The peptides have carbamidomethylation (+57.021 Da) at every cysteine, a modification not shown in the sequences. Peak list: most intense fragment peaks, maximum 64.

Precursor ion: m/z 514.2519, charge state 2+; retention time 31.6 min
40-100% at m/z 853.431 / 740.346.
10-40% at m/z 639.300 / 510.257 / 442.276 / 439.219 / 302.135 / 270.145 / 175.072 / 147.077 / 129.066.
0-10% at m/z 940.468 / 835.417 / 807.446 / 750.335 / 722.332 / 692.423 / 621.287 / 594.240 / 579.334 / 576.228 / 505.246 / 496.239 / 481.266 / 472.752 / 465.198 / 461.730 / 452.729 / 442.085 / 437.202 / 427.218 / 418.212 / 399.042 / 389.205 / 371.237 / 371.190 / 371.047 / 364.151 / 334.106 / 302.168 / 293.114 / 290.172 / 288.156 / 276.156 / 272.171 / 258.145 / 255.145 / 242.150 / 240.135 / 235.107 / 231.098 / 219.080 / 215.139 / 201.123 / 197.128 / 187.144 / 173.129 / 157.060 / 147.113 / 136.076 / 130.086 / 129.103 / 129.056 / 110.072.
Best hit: SSLTEAYEK
Reliability: confident, 99%
Mods: none | Formula: C44H70N10O18 | Precursor error: +2.2 ppm | Backbone bonds with an ion: 8 of 8 | Taxon: Homo sapiens
Annotated peaks: 129.10 is y1-H2O, 130.09 is y1-NH3, 136.08 is imm(Y), 147.08 is a2, 147.11 is y1, 157.06 is b2-H2O, 173.13 is internal SL-CO, 175.07 is b2, 187.14 is internal LT-CO, 197.13 is internal LT-H2O, 201.12 is internal SL, 215.14 is internal LT, 231.10 is internal TE, 235.11 is internal AY, 258.15 is y2-H2O, 270.15 is b3-H2O, 276.16 is y2, 288.16 is b3, 293.11 is internal YE, 302.14 is internal TEA, 364.15 is internal EAY, 371.19 is b4-H2O, 389.21 is b4, 418.21 is y7-H2O²⁺, 427.22 is y7²⁺, 439.22 is y3, 461.73 is y8-H2O²⁺, 465.20 is internal TEAY, 505.25 is parent-H2O²⁺, 510.26 is y4, 621.29 is y5-H2O, 639.30 is y5, 722.33 is y6-H2O, 740.35 is y6, 835.42 is y7-H2O, 853.43 is y7, 940.47 is y8
Likely co-fragmented peptide: M(ox)ADLHAVPR, 2+, precursor 513.26. Ions: 219.08 is b2, 272.17 is y2, 334.11 is b3, 442.28 is y4, 579.33 is y5, 692.42 is y6, 807.45 is y7

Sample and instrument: The sample material stems from Homo sapiens. MS2 fragmentation method: HCD.